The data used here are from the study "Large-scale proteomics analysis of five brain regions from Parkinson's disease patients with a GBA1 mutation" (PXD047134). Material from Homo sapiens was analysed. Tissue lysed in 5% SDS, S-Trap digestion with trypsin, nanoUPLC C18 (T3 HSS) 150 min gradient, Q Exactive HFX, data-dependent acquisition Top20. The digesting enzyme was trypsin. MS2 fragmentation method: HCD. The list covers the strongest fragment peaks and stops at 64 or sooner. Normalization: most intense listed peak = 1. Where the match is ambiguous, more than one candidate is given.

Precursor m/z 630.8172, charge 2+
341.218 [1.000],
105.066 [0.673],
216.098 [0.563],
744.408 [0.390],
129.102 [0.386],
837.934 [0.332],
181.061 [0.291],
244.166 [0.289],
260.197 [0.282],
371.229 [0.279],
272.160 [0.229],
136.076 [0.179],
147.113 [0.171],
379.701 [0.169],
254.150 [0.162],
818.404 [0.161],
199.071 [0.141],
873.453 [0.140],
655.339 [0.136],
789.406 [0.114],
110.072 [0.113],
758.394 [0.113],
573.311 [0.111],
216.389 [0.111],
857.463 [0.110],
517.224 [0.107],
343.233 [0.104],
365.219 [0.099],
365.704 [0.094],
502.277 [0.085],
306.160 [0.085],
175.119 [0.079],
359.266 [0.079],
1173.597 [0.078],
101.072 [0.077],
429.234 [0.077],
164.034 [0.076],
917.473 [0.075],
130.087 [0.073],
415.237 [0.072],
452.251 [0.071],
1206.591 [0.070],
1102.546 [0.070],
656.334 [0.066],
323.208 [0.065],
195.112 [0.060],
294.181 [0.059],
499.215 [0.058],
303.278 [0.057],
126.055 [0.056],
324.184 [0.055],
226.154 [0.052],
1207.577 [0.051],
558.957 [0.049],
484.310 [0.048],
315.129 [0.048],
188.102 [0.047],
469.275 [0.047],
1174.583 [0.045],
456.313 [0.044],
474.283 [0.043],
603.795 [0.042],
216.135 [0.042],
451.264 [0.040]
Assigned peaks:
175.119: y1 +R
306.160: y2 +M
324.184: y5++ +IVE
744.408: y6 +P
873.453: y7 +E
573.311: y10++ +GSK
517.224: b5
499.215: b5-H2O
Suggested sequence: DGSKEPIVEMR (90%)
Modified residues: none; Calculated monoisotopic mass: 1259.6180 Da; Precursor error: +1.5 ppm; Intensity explained: 11%; Backbone bonds with an ion: 6 of 10; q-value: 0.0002; Organism: Homo sapiens; Measured neutral mass: 1259.620 Da
Looks chimeric with: SQPPVAHAGQVYGEQPPK/3 at m/z 630.66, with y1 147.113, b2 216.098, y2 244.166, y3 341.218, y4 469.275, y6 655.339, y7 818.404, y8 917.473, y11 1173.597